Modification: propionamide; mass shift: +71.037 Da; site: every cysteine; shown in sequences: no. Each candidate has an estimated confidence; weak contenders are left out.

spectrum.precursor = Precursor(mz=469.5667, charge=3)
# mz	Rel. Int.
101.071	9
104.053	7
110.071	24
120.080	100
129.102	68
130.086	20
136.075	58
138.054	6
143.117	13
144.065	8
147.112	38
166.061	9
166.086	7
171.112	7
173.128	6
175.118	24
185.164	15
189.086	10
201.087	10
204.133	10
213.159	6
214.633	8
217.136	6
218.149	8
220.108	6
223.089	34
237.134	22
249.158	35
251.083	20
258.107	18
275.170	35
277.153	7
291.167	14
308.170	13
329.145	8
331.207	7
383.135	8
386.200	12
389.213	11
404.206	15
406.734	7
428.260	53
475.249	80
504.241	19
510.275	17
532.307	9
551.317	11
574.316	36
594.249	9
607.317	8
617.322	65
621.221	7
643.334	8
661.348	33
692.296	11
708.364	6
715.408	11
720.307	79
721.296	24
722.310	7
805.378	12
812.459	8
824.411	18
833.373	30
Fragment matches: 110.071 is imm H | 129.102 is y1-H2O | 130.086 is y1-NH3 | 147.112 is y1 | 218.149 is y2 | 237.134 is b2 | 258.107 is int(AEG) | 275.170 is y3 | 308.170 is b3 | 329.145 is int(AEGA) | 386.200 is y4-H2O | 475.249 is y5 | 574.316 is y6 | 805.378 is a8 | 833.373 is b8
Assignment: VHAEN[Ammonia-loss]GELVAEGAK
Estimated confidence: 70%
Other candidates: n/a
Neutral mass: 1405.678 Da

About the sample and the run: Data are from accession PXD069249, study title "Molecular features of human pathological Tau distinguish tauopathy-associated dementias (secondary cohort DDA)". Organism(s): Homo sapiens. Experimental condition: material: brain tissue, Brodmann area 39; extract: sarkosyl-insoluble fraction; clinical group: corticobasal degeneration. Enzyme used for proteolysis: trypsin. The measurements used Q Exactive HF as the mass spectrometer and HCD for fragmentation.